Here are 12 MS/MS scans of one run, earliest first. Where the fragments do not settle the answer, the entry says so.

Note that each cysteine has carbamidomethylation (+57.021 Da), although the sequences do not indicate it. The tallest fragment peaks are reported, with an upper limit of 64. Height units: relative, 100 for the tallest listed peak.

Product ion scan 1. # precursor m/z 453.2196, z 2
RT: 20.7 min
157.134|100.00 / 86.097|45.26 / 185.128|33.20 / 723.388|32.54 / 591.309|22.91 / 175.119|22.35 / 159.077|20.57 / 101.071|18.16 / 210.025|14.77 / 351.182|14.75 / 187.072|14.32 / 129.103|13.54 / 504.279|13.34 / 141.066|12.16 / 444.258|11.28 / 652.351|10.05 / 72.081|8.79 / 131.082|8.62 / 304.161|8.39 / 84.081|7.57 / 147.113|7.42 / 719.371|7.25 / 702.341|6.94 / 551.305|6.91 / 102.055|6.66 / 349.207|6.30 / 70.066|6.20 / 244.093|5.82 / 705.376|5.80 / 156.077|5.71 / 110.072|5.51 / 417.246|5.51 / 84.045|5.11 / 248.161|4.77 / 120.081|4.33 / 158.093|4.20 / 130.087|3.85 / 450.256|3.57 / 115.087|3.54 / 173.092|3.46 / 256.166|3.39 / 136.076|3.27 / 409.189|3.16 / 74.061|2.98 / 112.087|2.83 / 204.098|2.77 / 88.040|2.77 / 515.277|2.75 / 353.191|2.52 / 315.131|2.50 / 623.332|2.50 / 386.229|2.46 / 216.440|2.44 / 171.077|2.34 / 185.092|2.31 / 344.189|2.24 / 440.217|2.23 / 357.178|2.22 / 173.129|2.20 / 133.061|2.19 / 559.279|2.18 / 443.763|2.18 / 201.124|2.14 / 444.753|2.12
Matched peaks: 84.045 is immonium E-H2O, 86.097 is immonium L/I, 88.040 is immonium D, 101.071 is immonium Q, 102.055 is immonium E, 112.087 is immonium R-NH3, 158.093 is y(1)-NH3, 159.077 is a(2), 175.119 is y(1), 187.072 is b(2), 304.161 is y(2), 315.131 is b(3), 351.182 is y(6)-H2O 2+, 409.189 is y(7)-NH3 2+, 417.246 is y(3), 504.279 is y(4), 591.309 is y(5), 702.341 is y(6)-NH3, 719.371 is y(6)
Top hit: ADQSSLER 0.95
PTMs: none
Calculated mass: 904.4250 Da
Error: -0.4 ppm
Explained intensity: 38%
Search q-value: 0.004
Measured neutral mass: 904.425 Da

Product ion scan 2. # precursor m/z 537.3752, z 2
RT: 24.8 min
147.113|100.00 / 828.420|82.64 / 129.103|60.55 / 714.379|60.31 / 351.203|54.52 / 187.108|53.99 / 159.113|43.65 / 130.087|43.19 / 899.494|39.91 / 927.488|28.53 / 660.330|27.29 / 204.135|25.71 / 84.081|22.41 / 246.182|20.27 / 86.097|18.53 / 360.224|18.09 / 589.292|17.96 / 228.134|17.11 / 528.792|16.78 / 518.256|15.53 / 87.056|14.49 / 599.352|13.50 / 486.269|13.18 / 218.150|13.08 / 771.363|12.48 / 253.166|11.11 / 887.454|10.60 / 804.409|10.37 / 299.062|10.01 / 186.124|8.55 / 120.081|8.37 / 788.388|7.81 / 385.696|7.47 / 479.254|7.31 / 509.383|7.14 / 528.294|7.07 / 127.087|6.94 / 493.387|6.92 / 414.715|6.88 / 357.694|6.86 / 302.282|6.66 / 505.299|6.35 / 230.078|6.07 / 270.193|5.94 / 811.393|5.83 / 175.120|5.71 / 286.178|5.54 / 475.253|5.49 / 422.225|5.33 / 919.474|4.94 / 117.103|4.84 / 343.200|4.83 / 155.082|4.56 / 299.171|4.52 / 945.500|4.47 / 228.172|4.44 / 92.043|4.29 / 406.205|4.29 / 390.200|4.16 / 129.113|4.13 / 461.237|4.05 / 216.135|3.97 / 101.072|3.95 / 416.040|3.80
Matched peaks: nothing assigned
Top hit: unidentified
Measured neutral mass: 1072.736 Da
A peptide near this m/z would explain some peaks: SVVQAAGAGDAK/2 at m/z 537.28, with 147.113 is y(1), 187.108 is b(2), 218.150 is y(2), 286.178 is b(3), 390.200 is y(4), 461.237 is y(5), 518.256 is y(6), 589.292 is y(7), 660.330 is y(8), 788.388 is y(9), 887.454 is y(10)

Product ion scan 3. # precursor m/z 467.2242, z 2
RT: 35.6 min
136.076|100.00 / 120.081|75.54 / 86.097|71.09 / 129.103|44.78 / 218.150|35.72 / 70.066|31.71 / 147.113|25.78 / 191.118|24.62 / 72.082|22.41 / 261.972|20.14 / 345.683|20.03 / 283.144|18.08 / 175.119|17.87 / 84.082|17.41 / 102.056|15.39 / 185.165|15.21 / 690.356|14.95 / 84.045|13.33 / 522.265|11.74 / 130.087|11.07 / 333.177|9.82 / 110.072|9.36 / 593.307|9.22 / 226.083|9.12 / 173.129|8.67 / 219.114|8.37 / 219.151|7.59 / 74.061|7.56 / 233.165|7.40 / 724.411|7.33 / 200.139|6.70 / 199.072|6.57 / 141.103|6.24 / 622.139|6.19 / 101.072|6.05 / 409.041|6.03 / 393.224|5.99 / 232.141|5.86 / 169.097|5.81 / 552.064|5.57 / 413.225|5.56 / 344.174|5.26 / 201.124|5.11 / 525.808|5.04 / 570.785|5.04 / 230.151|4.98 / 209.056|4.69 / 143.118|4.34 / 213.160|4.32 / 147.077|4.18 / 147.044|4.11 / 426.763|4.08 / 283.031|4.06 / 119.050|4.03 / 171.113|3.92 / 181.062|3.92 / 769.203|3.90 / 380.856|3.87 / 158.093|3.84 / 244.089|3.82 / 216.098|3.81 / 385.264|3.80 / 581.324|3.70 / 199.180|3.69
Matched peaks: 70.066 is immonium P, 84.045 is immonium E-H2O, 102.056 is a(1), 120.081 is immonium F, 158.093 is y(1)-NH3, 175.119 is y(1), 216.098 is a(2), 226.083 is b(2)-H2O, 244.089 is b(2), 345.683 is y(6) 2+, 393.224 is y(3), 522.265 is y(4), 593.307 is y(5), 690.356 is y(6)
Top hit: ENPAEAFR 0.85
PTMs: none
Calculated mass: 932.4352 Da
Error: -1.4 ppm
Explained intensity: 28%
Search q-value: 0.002
Measured neutral mass: 932.434 Da

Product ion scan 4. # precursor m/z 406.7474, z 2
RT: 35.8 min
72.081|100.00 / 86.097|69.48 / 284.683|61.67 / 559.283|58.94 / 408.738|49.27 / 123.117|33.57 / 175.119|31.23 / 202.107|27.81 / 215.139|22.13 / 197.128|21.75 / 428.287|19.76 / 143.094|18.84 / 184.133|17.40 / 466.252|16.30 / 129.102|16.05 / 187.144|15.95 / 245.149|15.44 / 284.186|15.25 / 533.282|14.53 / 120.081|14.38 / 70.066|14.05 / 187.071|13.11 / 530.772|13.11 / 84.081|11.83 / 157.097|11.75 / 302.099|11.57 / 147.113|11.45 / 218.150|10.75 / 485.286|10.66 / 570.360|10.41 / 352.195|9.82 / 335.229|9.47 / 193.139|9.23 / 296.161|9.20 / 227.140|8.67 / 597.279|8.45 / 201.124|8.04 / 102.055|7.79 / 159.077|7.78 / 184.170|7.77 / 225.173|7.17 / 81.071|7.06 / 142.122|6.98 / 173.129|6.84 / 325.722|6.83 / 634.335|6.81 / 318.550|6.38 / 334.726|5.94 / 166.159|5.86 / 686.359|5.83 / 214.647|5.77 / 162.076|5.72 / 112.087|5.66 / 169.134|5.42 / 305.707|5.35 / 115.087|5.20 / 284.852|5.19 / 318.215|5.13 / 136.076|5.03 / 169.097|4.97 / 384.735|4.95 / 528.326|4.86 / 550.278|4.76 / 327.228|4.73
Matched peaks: 70.066 is immonium P, 84.081 is immonium K-NH3, 86.097 is immonium L/I, 102.055 is a(1), 129.102 is y(1)-H2O, 147.113 is y(1), 201.124 is y(2)-NH3, 214.647 is y(4) 2+, 215.139 is a(2), 218.150 is y(2), 296.161 is b(3)-H2O, 428.287 is y(4), 570.360 is y(6)
Top hit: EIAAPLAK 0.60
Measured neutral mass: 811.480 Da

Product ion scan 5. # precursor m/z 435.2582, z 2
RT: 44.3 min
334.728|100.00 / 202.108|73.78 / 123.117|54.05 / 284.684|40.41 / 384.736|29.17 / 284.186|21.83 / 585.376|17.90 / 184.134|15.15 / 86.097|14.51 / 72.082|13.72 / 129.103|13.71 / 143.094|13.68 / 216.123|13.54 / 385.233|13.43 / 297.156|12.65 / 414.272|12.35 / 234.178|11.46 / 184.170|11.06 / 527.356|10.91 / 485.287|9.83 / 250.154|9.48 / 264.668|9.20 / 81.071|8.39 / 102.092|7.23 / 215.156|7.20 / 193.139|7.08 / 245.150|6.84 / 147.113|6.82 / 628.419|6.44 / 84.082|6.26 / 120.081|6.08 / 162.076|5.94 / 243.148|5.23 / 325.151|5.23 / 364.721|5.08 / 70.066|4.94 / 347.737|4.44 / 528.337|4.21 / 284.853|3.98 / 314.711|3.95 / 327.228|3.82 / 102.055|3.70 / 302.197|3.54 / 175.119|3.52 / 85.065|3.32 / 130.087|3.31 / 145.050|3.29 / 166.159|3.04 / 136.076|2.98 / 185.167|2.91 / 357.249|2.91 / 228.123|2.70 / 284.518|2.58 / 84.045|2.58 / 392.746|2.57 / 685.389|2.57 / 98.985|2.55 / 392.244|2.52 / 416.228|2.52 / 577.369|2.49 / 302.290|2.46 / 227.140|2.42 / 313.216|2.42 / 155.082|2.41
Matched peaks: 70.066 is immonium P, 72.082 is immonium V, 84.045 is immonium E-H2O, 84.082 is immonium K-NH3, 86.097 is immonium L/I, 102.055 is a(1), 129.103 is y(1)-H2O, 130.087 is y(1)-NH3, 147.113 is y(1), 325.151 is b(4)-H2O, 357.249 is y(3), 414.272 is y(4), 527.356 is y(5)
Top hit: EGGVLGPLK 0.75
Measured neutral mass: 868.502 Da

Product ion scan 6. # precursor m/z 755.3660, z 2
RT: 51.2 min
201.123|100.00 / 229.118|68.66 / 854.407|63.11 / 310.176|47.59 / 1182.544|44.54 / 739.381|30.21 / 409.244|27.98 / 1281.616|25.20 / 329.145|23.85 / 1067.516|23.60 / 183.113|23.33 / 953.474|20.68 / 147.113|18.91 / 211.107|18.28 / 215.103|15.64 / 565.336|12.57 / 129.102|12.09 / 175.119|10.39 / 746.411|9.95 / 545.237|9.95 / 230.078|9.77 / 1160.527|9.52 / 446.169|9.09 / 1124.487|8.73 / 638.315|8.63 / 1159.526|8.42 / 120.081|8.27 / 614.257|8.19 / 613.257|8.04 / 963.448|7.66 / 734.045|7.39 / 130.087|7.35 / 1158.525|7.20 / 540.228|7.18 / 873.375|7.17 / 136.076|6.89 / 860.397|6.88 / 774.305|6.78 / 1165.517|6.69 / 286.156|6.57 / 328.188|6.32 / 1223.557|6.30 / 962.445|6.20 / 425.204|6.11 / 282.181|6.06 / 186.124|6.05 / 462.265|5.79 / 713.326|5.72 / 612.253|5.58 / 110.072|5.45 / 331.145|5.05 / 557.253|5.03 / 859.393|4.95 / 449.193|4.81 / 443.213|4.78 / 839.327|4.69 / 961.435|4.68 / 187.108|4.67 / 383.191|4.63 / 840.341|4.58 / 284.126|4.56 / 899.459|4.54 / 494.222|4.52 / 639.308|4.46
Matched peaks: nothing assigned
Top hit: no peptide assigned
Measured neutral mass: 1508.717 Da

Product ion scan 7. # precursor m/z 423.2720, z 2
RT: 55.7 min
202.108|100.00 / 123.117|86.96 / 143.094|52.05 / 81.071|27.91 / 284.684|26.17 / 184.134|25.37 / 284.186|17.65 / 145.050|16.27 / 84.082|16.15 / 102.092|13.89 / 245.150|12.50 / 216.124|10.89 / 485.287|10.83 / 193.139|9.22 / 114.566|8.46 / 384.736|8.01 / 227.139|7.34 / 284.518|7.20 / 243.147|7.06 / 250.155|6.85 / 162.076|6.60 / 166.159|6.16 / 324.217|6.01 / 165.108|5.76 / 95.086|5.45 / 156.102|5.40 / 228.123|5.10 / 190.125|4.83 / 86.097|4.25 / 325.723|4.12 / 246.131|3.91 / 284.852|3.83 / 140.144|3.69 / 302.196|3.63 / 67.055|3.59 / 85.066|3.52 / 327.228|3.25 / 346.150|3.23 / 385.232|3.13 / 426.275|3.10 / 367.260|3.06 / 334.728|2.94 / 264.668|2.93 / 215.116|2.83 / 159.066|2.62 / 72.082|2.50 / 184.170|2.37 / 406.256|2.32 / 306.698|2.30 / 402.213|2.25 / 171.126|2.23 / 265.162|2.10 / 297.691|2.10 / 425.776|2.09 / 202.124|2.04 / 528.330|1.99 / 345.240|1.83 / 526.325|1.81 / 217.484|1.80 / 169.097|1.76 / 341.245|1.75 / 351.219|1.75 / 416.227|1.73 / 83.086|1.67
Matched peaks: nothing assigned
Top hit: no peptide assigned
Measured neutral mass: 844.529 Da

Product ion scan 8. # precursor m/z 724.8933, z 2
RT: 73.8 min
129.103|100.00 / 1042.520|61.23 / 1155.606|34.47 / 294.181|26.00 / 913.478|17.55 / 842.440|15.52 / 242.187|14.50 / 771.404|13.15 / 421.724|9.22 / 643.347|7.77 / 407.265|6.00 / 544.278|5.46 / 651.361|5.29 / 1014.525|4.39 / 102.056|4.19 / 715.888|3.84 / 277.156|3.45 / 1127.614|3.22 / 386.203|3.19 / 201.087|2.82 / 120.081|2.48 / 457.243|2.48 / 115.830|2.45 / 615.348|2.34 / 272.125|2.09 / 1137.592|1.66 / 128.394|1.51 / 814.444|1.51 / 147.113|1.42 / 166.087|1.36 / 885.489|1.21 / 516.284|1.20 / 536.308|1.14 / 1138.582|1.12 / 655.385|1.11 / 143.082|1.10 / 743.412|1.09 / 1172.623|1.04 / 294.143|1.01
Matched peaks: nothing assigned
Top hit: unidentified
Measured neutral mass: 1447.772 Da

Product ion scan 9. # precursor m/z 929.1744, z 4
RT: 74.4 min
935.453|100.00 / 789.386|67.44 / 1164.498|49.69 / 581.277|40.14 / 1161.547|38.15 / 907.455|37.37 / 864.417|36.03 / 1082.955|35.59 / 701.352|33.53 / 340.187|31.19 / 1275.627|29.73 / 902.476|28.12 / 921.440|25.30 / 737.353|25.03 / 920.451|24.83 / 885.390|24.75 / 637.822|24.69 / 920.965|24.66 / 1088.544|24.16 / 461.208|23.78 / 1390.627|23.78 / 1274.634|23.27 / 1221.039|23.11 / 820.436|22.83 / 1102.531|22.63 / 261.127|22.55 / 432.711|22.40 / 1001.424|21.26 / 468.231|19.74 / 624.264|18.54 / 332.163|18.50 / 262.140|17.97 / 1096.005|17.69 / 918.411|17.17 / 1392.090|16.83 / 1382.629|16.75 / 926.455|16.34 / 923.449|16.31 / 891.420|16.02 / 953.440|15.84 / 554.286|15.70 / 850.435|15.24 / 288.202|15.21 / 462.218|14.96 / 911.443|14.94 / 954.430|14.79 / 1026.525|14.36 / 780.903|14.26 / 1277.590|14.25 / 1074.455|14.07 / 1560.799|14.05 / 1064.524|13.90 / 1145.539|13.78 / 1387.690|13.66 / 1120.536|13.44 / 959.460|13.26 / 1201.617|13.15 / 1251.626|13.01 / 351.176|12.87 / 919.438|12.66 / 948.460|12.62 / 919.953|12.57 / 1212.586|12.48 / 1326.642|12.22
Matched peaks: nothing assigned
Top hit: unassigned
Measured neutral mass: 3712.668 Da

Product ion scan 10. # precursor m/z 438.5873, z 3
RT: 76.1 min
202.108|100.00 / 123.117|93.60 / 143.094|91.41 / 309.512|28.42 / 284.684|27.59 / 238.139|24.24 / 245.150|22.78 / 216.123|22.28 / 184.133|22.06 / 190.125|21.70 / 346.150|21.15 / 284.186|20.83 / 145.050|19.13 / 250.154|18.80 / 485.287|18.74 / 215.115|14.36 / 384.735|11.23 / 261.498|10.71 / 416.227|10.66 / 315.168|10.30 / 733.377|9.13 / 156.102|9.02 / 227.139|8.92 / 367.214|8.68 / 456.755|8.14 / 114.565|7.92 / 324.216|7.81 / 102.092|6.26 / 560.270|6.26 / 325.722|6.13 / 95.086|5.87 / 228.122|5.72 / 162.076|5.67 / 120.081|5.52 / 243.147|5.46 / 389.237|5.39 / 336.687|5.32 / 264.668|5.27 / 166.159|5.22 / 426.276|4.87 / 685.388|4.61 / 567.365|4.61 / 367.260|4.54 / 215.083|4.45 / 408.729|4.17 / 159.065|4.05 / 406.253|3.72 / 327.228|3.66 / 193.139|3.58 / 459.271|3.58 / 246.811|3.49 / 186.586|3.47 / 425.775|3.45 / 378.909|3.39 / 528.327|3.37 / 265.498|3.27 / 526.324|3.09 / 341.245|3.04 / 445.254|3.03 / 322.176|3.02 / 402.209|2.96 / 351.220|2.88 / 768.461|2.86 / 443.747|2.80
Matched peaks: nothing assigned
Top hit: no confident match
Measured neutral mass: 1312.740 Da

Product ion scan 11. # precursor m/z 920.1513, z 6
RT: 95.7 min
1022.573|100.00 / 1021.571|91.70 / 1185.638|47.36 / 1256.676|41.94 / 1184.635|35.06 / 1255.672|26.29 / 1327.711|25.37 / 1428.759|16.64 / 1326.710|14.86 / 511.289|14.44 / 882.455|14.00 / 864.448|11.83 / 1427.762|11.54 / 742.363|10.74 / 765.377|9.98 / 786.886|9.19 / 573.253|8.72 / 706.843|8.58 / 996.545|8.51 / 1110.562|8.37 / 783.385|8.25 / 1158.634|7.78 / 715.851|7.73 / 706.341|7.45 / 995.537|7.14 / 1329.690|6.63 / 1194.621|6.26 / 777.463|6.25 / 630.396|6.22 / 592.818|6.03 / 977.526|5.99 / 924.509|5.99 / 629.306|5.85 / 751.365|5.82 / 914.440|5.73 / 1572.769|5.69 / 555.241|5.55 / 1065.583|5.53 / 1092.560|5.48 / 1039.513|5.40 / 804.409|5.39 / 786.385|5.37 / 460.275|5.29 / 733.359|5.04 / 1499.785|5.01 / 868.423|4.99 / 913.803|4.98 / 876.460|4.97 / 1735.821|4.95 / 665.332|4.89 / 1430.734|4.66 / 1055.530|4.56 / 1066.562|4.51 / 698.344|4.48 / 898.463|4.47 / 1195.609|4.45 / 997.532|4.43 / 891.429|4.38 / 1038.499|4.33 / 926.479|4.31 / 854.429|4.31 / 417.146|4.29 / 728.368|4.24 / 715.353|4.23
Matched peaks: nothing assigned
Top hit: none found
Measured neutral mass: 5514.864 Da
A peptide near this m/z would explain some peaks: EEGKEPIVLDM(ox)ATAAYPFFGLLEAK/3 at m/z 919.14, with 460.275 is y(4), 573.253 is b(5), 783.385 is b(7), 882.455 is b(8), 995.537 is b(9), 1021.571 is y(9), 1110.562 is b(10), 1184.635 is y(10), 1255.672 is y(11), 1326.710 is y(12), 1427.762 is y(13)

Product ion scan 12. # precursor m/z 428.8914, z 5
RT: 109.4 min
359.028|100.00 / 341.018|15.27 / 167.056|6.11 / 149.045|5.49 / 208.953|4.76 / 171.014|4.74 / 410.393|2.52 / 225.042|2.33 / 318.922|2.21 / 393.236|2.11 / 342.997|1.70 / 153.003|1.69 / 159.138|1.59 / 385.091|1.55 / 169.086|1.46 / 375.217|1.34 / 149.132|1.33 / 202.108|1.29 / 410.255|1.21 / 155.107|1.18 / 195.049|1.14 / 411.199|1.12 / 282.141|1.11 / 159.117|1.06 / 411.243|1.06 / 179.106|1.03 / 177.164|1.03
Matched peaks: nothing assigned
Top hit: not identified
Measured neutral mass: 2139.421 Da

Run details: The specimen is from Ectocarpus siliculosus. Recorded for this sample: strain: Ec32; material: histones from isolated nuclei; extract: acid-extracted histones, SDS-PAGE gel band, protease digest. Protein cleavage by trypsin. The instrument was Q Exactive HF-X, and the fragmentation method was HCD.